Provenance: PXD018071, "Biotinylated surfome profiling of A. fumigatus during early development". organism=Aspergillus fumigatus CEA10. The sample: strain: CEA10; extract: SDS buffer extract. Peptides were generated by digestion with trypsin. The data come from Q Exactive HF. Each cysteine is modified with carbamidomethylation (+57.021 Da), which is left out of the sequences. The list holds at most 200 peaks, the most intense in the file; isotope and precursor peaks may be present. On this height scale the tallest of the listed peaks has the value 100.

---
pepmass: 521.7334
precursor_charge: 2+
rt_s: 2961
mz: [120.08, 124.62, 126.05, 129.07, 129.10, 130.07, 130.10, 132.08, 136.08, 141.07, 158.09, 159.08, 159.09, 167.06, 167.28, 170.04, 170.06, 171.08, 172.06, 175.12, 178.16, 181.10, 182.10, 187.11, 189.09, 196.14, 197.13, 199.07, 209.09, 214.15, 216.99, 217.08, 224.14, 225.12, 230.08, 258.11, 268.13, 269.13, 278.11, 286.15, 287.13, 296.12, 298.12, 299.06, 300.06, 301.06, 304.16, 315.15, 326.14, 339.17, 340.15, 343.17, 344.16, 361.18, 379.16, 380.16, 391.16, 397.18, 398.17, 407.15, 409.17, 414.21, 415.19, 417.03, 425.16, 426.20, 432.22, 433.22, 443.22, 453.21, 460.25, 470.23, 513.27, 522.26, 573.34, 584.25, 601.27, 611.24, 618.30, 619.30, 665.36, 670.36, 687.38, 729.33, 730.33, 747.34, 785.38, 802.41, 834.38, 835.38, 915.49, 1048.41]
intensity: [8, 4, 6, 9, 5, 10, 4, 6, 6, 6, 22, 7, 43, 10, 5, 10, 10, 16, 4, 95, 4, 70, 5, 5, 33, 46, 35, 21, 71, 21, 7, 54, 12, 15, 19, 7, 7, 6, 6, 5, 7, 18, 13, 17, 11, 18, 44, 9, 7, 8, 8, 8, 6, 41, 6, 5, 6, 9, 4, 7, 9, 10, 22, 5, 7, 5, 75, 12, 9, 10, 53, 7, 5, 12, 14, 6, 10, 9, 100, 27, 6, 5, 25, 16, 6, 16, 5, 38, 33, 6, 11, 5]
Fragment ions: 175.12 is y1+ +R, 304.16 is y2+ +E, 432.22 is y3+ +Q, 618.30 is y4+ +W, 747.34 is y5+ +E, 834.38 is y6+ +S, 209.09 is b2+ +[Gln->pyro-Glu]-QP, 296.12 is b3+ +S, 425.16 is b4+ +E, 611.24 is b5+ +W, 158.09 is y1-NH3+, 286.15 is y2-H2O+, 287.13 is y2-NH3+, 414.21 is y3-H2O+, 415.19 is y3-NH3+, 601.27 is y4-NH3+, 729.33 is y5-H2O+, 278.11 is b3-H2O+, 407.15 is b4-H2O+, 181.10 is a2+, 268.13 is a3+, 189.09 is int SE-CO, 199.07 is int SE-H2O, 217.08 is int SE, 258.11 is int QE, 315.15 is int WQ, 159.09 is Imm-W, 182.10 is a2+ 13C, 433.22 is y3+ 13C, 619.30 is y4+ 13C, 730.33 is y5-H2O+ 13C, 835.38 is y6+ 13C
ID: [Gln->pyro-Glu]-QPSEWQER
Confidence: near certain
Other candidates: nothing close
Mods: cyclisation to pyroglutamate on the N-terminus; Calculated monoisotopic mass: 1041.4516 Da; Mass error: +0.6 ppm; Bonds covered: 6 of 7; Protein match: Cytochrome c oxidase subunit 1 (AFUD_m0420, H9CJT0); Location: 41-48; Measured neutral mass: 1041.452 Da; Order not shown by the fragments: Q1-P2